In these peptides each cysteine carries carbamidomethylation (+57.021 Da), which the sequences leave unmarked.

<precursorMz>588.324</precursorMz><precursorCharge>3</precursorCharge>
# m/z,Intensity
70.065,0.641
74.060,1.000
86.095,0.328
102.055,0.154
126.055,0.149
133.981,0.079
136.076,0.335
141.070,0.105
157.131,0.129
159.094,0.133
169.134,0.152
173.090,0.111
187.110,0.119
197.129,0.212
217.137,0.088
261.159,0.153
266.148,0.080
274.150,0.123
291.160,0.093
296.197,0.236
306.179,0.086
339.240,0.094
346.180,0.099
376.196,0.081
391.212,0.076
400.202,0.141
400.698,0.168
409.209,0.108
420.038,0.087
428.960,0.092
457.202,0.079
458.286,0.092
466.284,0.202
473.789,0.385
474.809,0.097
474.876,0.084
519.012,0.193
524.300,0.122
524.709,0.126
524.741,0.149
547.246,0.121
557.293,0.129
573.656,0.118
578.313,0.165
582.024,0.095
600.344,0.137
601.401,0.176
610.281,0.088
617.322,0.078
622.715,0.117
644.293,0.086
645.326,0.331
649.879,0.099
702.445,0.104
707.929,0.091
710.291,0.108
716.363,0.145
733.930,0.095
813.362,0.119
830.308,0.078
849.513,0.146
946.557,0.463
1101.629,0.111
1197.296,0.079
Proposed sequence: YDAPVVATPFTIELVK
Estimated confidence: very likely
Intensity explained: 52%; Source protein: Ribonuclease J (rnj, I3R851); Organism: Haloferax mediterranei; Residues whose order the peaks leave open: Y1-V6, I12-V15
Interpreted peaks:
y1 2+	74.060
immonium P	70.065
y8	946.557
y8 2+	473.789
immonium Y	136.076
b6	645.326
immonium L/I	86.095
internal PVV	296.197
internal PV	197.129
y5	601.401
immonium E	102.055
internal PV-CO	169.134
y7	849.513
b7	716.363
y11-H2O 2+	600.344
y9 2+	524.300
y10-NH3	1101.629
y6	702.445
y12-H2O 2+	649.879
y14-H2O 2+	733.930

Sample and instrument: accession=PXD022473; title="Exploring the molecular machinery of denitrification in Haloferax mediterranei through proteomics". The sample was taken from Haloferax mediterranei ATCC 33500. Experimental condition: strain: R-4 (ATCC 33500); material: membrane fraction (detergent micelles); genotype: wild type; treatment: anaerobic with 50 mM nitrate (denitrifying); time: 6 days anaerobic incubation; medium: 20% salt water with 0.5% yeast extract; extract: Triton X-100 solubilised membrane proteins; method: reversed-phase peptide LC, positive ESI QTOF, Auto MS/MS. Proteolytic enzyme: trypsin. The fragments were produced by CID.